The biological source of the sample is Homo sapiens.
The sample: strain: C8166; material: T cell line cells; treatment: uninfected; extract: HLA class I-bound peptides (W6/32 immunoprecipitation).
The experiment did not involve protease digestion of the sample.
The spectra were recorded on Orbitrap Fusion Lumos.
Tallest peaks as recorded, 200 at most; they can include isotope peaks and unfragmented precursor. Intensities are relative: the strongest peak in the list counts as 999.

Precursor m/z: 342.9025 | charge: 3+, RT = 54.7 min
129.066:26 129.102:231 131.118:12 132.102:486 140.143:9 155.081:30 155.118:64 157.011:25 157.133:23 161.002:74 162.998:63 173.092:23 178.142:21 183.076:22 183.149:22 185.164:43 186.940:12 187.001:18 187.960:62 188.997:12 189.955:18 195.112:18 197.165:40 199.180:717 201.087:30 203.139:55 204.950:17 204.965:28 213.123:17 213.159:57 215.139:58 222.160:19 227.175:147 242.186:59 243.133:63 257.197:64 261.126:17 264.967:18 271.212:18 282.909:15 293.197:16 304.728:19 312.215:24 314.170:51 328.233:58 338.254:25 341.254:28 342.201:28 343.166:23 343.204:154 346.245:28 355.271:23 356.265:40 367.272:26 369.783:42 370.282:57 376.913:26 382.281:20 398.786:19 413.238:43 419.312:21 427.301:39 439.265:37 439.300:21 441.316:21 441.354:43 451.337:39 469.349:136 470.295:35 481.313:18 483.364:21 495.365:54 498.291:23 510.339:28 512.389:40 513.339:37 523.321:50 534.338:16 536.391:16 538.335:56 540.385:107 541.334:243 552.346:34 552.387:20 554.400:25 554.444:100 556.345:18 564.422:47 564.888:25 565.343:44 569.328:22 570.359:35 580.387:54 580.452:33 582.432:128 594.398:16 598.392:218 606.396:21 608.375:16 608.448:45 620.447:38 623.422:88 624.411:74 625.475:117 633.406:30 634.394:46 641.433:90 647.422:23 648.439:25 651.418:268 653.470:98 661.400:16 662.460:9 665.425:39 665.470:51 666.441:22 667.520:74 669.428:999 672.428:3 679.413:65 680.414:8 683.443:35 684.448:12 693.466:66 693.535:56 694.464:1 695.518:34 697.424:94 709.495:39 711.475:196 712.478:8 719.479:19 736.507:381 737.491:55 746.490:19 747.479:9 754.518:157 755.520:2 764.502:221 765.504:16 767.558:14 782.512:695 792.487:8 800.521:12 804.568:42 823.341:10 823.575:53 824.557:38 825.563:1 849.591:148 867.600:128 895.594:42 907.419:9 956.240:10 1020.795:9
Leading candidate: ILKKVLEAL
Confidence: 0.99
PTMs: none
Molecular formula: C49H91N11O12
Calculated mass: 1025.6849 Da
Cleavages seen: 7 of 8
Protein: Proliferating cell nuclear antigen (PCNA, P12004)
Fragment annotation: 132.102 (y1 +L) | 203.139 (y2 +A) | 672.428 (y6) | 800.521 (y7 +K) | 227.175 (b2 +IL) | 355.271 (b3 +K) | 483.364 (b4 +K) | 242.186 (b4²⁺) | 582.432 (b5 +V) | 695.518 (b6 +L) | 824.557 (b7 +E) | 895.594 (b8 +A) | 314.170 (y3-H2O) | 782.512 (y7-H2O) | 564.422 (b5-H2O) | 439.300 (b8-H2O²⁺) | 199.180 (a2) | 667.520 (a6) | 867.600 (a8) | 341.254 (int(KVL)) | 342.201 (int(VLE)) | 356.265 (int(KKV)) | 370.282 (int(LKK)) | 413.238 (int(VLEA)) | 469.349 (int(LKKV)) | 470.295 (int(KVLE)) | 825.563 (b7 isotope)